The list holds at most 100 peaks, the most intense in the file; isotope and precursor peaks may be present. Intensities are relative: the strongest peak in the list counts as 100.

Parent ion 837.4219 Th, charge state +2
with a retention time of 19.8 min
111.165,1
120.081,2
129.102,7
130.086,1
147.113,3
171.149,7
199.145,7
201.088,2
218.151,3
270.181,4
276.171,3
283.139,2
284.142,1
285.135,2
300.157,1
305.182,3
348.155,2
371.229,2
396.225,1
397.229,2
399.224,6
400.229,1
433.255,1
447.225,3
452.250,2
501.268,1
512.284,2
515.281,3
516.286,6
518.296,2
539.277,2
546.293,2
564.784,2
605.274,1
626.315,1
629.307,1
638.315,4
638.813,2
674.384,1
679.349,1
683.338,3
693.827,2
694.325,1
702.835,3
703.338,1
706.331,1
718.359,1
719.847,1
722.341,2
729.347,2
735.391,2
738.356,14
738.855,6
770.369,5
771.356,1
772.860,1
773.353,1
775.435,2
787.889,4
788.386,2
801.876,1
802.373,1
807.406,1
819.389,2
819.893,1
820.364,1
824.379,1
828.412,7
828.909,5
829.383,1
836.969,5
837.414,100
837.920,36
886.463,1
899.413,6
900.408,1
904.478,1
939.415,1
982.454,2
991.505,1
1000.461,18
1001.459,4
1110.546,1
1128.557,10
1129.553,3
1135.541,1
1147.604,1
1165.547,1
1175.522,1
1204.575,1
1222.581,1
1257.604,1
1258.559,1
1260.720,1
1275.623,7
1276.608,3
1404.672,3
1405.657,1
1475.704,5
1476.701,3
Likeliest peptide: VVAEFKTESGSSFSAK
Conf.: confident, 99%
Other possibilities: n/a
Modifications: none
Error: -0.9 ppm
Share of listed intensity explained: 50%
Backbone bonds with an ion: 15 of 15
Protein match: DNA topoisomerase 1 (topA, F0RCB6)
Position in protein: 193-208
Organism: Cellulophaga lytica
Fragment matches: F immonium at 120.081; y1-H2O at 129.102; y1-NH3 at 130.086; y1 at 147.113; a2 at 171.149; b2 at 199.145; AE internal at 201.088; y2 at 218.151; b3 at 270.181; FK internal at 276.171; VAE internal at 300.157; y3 at 305.182; AEF internal at 348.155; a4 at 371.229; b4 at 399.224; b4 iso1 at 400.229; VAEF internal at 447.225; y4 at 452.250; a5 at 518.296; y5 at 539.277; b5 at 546.293; y11^2 at 564.784; y6 at 626.315; y12-H2O^2 at 629.307; y12^2 at 638.315; y12^2 iso1 at 638.813; b6 at 674.384; y7 at 683.338; y13-H2O^2 at 693.827; y13-H2O^2 iso1 at 694.325; y13^2 at 702.835; y13^2 iso1 at 703.338; b14-H2O^2 at 719.847; y14-H2O^2 at 729.347; y14^2 at 738.356; y14^2 iso1 at 738.855; y8 at 770.369; b7 at 775.435; y15^2 at 787.889; y15^2 iso1 at 788.386; p-H2O^2 at 828.412; p-H2O^2 iso1 at 828.909; b8-H2O at 886.463; y9 at 899.413; b8 at 904.478; y10-H2O at 982.454; b9 at 991.505; y10 at 1000.461; y10 iso1 at 1001.459; y11-H2O at 1110.546; y11 at 1128.557; y11 iso1 at 1129.553; b12-H2O at 1204.575; y12-H2O at 1257.604; y12 at 1275.623; y13 at 1404.672; y14 at 1475.704; y14 iso1 at 1476.701

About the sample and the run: The study covers Cellulophaga lytica and Pseudosulfitobacter pseudonitzschiae. The peptides result from digestion with trypsin. MS instrument: Orbitrap Exploris 480 | fragmentation: HCD.